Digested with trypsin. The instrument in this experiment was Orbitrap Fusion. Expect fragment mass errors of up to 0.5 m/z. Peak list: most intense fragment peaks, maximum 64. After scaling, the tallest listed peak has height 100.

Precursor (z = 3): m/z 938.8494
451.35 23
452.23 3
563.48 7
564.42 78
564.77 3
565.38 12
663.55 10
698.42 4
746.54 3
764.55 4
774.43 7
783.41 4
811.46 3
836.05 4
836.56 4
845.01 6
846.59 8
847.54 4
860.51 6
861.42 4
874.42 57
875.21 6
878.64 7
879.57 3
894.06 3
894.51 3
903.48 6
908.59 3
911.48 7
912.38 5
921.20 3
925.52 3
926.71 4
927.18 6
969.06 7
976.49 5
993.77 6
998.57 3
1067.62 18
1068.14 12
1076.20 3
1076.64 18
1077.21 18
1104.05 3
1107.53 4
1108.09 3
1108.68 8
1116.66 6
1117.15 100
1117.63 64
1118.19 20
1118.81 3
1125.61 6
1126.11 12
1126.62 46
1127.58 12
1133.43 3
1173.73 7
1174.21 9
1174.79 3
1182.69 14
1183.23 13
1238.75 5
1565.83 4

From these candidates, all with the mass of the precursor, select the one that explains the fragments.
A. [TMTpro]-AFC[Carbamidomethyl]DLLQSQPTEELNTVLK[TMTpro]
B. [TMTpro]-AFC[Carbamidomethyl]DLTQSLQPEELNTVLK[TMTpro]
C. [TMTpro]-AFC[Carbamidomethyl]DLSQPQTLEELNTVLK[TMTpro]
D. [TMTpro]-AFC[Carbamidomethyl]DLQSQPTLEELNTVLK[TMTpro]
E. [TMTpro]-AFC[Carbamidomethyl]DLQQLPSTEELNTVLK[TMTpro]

C, sequence [TMTpro]-AFC[Carbamidomethyl]DLSQPQTLEELNTVLK[TMTpro].

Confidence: secure
Ions assigned:
ion	m/z
y1 +K[TMTpro]	451.35
y2 +L	564.42
y3 +V	663.55
y4 +T	764.55
y5 +N	878.64
y12++	845.01
b5	911.48
b6 +S	998.57
b7 +Q	1126.62
b11	1565.83
b11++	783.41
b14++ +EEL	969.06
b16++ +NT	1076.64
b17++ +V	1126.11
b18++ +L	1182.69
y4-H2O	746.54
y5-H2O	860.51
y12-H2O++	836.05
b11-H2O++	774.43
b13-H2O++	903.48
b16-H2O++	1067.62
b17-H2O++	1117.15
b18-H2O++	1173.73
y1 isotope	452.23
y5-H2O isotope	861.42
y5 isotope	879.57
b7 isotope	1127.58